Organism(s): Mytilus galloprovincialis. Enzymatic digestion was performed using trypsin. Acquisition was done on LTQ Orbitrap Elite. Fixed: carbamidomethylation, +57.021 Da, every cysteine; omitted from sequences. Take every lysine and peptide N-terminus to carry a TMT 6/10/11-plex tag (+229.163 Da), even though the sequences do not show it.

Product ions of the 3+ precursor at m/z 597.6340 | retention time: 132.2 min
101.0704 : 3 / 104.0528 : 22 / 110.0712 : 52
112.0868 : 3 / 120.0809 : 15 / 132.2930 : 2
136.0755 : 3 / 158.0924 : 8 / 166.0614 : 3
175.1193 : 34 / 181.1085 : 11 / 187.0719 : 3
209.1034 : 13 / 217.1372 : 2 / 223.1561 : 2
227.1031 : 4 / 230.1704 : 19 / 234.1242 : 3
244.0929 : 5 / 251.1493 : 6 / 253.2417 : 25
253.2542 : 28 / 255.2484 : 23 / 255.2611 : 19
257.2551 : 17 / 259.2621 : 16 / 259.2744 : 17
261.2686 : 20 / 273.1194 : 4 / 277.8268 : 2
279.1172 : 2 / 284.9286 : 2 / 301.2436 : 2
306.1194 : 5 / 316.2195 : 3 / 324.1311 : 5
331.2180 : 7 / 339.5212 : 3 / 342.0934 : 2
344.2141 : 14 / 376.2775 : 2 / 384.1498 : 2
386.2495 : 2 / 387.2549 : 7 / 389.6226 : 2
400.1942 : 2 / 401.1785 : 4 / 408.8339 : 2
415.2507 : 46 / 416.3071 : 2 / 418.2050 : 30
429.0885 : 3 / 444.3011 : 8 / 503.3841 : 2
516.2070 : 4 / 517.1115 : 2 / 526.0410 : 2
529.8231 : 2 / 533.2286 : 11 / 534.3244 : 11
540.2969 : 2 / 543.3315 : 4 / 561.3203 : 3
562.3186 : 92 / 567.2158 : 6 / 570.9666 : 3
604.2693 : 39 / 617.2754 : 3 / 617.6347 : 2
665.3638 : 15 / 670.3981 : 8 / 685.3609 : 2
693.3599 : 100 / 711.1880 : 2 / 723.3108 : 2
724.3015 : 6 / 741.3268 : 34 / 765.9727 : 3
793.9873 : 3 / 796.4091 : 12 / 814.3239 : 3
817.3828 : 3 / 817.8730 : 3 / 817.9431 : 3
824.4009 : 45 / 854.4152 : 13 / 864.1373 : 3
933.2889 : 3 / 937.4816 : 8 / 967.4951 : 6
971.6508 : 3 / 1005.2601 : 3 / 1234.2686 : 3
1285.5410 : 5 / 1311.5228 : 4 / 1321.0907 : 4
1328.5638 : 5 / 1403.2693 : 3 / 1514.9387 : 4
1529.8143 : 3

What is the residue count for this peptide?
Residue count: 13.

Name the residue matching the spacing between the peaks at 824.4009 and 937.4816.
The spacing comes out at 113.0807. That corresponds to leucine or isoleucine (L/I), residue mass 113.0841.

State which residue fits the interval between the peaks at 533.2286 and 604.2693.
A gap of 71.0407 fits alanine (A), residue mass 71.0371.

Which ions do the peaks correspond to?
101.07 Imm-Q | 104.05 Imm-M | 110.07 Imm-H | 112.09 Imm-R-NH3 | 120.08 Imm-F | 158.09 y1-NH3 | 175.12 y1 | 181.11 int. HA-CO | 187.07 int. AD | 209.10 int. HA | 223.16 int. IH-CO | 230.17 intact tag | 244.09 int. DQ | 251.15 int. IH | 273.12 y2-NH3 | 279.12 int. FM | 316.22 a1 | 324.13 int. HAD | 344.21 b1 | 387.25 a2 | 400.19 y3-H2O | 401.18 y3-NH3 | 415.25 b2 | 418.21 y3 | 516.21 y4-NH3 | 533.23 y4 | 534.32 a3 | 562.32 b3 | 604.27 y5 | 665.36 a4 | 693.36 b4 | 723.31 y6-H2O | 724.30 y6-NH3 | 741.33 y6 | 796.41 a5 | 824.40 b5 | 854.42 y7 | 937.48 b6 | 967.50 y8

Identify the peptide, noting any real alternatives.
NAFMMLIHADQDR
Conf.: high, 99%